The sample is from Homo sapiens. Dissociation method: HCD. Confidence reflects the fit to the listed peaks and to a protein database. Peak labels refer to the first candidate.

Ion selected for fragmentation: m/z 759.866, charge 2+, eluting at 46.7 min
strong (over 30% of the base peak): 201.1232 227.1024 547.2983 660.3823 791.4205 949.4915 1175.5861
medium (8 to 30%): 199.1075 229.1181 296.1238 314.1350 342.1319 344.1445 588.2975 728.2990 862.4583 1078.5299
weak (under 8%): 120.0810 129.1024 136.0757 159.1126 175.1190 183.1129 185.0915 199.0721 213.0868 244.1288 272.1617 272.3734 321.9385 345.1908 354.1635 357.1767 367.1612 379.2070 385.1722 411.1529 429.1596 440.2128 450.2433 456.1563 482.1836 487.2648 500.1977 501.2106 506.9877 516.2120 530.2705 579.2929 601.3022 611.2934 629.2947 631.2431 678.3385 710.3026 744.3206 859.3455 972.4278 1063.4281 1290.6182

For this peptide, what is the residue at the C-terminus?
Arginine, written R.

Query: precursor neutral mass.
1517.717 Da [(m/z − 1.00728) × 2].

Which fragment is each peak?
{"175.12": "y1 +R", "379.21": "y3 +GF", "450.24": "y4 +A", "547.30": "y5 +P", "660.38": "y6 +L", "791.42": "y7 +M", "862.46": "y8 +A", "949.49": "y9 +S", "1078.53": "y10 +E", "1175.59": "y11 +P", "588.30": "y11++", "1290.62": "y12 +D", "229.12": "b2 +DL", "344.14": "b3 +D", "728.30": "b7", "859.35": "b8 +M", "972.43": "b9 +L", "530.27": "y5-NH3", "579.29": "y11-H2O++", "710.30": "b7-H2O", "201.12": "a2", "185.09": "internal DP-CO", "199.11": "internal PE-CO", "213.09": "internal DP", "227.10": "internal PE", "296.12": "internal PES-H2O", "314.14": "internal PES", "342.13": "internal DPE", "385.17": "internal PESA", "429.16": "internal DPES", "516.21": "internal PESAM", "629.29": "internal PESAML", "120.08": "F immonium"}

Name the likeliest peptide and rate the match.
* DLDPESAMLPAGFR | 99%

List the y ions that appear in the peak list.
y1, y3, y4, y5, y6, y7, y8, y9, y10, y11 and y12.